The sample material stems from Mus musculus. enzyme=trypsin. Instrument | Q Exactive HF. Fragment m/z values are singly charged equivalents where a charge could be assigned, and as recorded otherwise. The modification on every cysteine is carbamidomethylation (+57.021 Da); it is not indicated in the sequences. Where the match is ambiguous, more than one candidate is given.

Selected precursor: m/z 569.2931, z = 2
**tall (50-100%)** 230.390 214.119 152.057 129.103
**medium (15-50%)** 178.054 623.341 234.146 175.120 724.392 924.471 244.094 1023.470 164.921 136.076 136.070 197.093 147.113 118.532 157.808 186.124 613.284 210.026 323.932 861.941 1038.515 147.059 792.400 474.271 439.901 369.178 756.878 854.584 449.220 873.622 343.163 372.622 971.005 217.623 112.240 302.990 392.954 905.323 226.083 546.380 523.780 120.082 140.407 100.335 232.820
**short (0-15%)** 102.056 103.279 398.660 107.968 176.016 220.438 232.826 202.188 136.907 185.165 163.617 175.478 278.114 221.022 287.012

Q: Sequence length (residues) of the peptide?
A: 10 residues in total.

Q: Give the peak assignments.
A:
214.119 b2
129.103 y1-H2O
623.341 y5
234.146 y2
724.392 y6
924.471 y8
197.093 b2-NH3
147.113 y1
186.124 a2
1038.515 y9
343.163 b3
120.082 imm. F
102.056 imm. E

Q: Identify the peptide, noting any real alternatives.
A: VNEATEFLSK [99%]